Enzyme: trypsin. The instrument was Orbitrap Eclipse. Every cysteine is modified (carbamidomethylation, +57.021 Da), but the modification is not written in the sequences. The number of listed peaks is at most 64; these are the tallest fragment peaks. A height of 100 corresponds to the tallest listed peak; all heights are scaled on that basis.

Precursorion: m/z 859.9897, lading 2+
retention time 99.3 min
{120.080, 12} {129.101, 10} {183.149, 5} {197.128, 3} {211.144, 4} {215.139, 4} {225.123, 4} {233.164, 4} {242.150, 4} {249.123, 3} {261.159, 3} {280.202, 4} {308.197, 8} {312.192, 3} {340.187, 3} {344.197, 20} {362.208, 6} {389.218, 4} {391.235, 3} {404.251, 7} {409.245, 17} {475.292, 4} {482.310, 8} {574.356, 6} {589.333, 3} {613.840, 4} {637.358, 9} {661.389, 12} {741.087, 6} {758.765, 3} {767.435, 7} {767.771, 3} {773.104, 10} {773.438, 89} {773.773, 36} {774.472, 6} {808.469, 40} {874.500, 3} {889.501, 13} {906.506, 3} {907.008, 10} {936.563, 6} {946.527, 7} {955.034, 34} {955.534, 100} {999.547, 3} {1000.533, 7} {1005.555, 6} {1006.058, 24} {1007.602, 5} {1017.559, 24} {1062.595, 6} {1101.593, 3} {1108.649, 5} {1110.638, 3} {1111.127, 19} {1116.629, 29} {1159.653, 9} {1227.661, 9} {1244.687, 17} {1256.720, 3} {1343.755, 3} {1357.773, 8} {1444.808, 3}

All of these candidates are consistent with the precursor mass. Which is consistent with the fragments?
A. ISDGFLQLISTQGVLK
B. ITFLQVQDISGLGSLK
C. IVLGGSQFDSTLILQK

Choice B, ITFLQVQDISGLGSLK.

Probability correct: 0.99
Annotation: imm. F = 120.080 | y1-H2O = 129.101 | b2-H2O = 197.128 | b2 = 215.139 | b3-H2O = 344.197 | b3 = 362.208 | int FLQ = 389.218 | y4 = 404.251 | b4 = 475.292 | y6 = 574.356 | y12-H2O++ = 613.840 | y7 = 661.389 | y8 = 774.472 | y9 = 889.501 | y10-H2O = 999.547 | y10-NH3 = 1000.533 | y10 = 1017.559 | y11 = 1116.629 | y12-NH3 = 1227.661 | y12 = 1244.687 | y13 = 1357.773